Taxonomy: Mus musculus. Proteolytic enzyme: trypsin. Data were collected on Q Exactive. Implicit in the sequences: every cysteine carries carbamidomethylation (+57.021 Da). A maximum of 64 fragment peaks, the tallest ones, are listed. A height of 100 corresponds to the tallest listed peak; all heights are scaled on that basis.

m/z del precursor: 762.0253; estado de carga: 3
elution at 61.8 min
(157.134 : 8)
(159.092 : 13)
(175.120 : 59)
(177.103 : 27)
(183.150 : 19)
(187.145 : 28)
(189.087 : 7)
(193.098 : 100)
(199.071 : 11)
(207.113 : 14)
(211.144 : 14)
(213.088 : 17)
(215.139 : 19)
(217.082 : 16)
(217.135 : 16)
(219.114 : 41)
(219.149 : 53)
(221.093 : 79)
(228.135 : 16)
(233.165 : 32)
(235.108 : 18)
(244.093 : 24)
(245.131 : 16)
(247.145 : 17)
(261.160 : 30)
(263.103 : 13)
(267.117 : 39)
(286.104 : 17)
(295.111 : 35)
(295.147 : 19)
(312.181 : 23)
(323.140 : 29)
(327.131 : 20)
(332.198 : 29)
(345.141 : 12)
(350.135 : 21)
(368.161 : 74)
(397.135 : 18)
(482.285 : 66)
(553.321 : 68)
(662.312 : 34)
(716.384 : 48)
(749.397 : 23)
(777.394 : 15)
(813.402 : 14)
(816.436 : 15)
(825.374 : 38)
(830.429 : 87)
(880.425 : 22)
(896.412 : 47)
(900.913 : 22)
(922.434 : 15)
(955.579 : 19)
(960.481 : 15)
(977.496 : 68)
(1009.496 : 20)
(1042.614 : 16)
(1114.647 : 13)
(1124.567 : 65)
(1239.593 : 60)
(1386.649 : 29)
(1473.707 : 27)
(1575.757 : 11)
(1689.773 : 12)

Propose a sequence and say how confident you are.
GYFVQDTSFDFFNYAGLHR [very high]

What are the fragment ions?
y1: 175.120
y2: 312.181
y4: 482.285
y5: 553.321
y6: 716.384
y7: 830.429
y8: 977.496
y9: 1124.567
y10: 1239.593
y11: 1386.649
y12: 1473.707
y14: 1689.773
b2: 221.093
b3: 368.161
y7-NH3: 813.402
y15-NH3++: 900.913
a2: 193.098
int TS: 189.087
int DT-H2O: 199.071
int SF-CO: 207.113
int DT: 217.082
int FV-CO: 219.149
int VQ: 228.135
int SF: 235.108
int QD: 244.093
int FV: 247.145
int FD: 263.103
int FF: 295.147
int QDT-H2O: 327.131
int QDT: 345.141
int SFD: 350.135